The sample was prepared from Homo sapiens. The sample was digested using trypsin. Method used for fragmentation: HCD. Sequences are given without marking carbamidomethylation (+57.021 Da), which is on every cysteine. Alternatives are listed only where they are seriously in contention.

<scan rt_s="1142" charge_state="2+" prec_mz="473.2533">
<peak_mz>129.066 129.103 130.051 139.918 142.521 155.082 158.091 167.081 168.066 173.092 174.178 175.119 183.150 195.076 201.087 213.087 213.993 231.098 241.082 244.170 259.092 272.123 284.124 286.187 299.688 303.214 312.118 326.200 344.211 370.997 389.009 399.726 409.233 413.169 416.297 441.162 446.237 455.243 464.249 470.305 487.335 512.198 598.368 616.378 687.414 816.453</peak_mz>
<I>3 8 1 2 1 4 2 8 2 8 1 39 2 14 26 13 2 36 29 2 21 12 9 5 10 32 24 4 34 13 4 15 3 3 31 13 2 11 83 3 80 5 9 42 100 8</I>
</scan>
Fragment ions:
- y1-NH3+, 158.091
- int EA-CO, 173.092
- y1+, 175.119
- int EA, 201.087
- a2+, 231.098
- b2-H2O+, 241.082
- y4++, 244.170
- b2+, 259.092
- int AEA, 272.123
- y2-NH3+, 286.187
- y5-H2O++, 299.688
- y2+, 303.214
- b3-H2O+, 312.118
- y6++, 344.211
- y7-H2O++, 399.726
- y3+, 416.297
- b4-H2O+, 441.162
- precursor-H2O++, 464.249
- y4-NH3+, 470.305
- y4+, 487.335
- b5-H2O+, 512.198
- y5-H2O+, 598.368
- y5+, 616.378
- y6+, 687.414
- y7+, 816.453
Shortlist:
#1 EEAEAIKR 99%
PTMs: none; Elemental formula: C39H68N12O15; Calculated monoisotopic mass: 944.4927 Da; Intensity explained: 86%; Cleavages seen: 7 of 7; Taxon: Homo sapiens; Neutral mass: 944.492 Da